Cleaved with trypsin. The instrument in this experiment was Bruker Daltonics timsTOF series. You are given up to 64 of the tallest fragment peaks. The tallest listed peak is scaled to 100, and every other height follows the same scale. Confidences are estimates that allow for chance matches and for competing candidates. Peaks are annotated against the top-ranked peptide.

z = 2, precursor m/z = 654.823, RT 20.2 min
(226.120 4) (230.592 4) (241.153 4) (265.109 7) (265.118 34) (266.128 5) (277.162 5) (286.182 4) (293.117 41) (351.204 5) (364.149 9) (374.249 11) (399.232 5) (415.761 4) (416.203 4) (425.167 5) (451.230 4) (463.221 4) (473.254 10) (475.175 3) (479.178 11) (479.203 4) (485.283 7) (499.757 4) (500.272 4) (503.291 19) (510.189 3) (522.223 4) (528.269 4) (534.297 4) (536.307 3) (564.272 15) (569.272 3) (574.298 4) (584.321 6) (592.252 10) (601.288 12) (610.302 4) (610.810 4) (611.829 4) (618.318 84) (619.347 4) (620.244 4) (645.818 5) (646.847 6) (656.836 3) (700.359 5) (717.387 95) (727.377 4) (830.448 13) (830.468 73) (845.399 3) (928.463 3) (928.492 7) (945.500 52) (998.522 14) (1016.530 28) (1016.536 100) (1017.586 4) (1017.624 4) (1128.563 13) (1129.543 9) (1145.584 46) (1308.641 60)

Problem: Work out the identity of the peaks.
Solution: {"374.249": "y3 +AKR", "503.291": "y4 +E", "618.318": "y5 +D", "717.387": "y6 +V", "830.468": "y7 +L", "945.500": "y8 +D", "473.254": "y8 2+", "1016.536": "y9 +A", "1145.584": "y10 +E", "293.117": "b2 +YE", "364.149": "b3 +A", "479.178": "b4 +D", "592.252": "b5 +L", "286.182": "y2-NH3", "485.283": "y4-H2O", "601.288": "y5-NH3", "700.359": "y6-NH3", "928.463": "y8-NH3", "998.522": "y9-H2O", "499.757": "y9-H2O 2+", "1128.563": "y10-NH3", "265.118": "a2", "645.818": "precursor-H2O 2+", "1308.641": "precursor"}

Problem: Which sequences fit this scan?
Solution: YEADLVDEAKR
Confidence: secure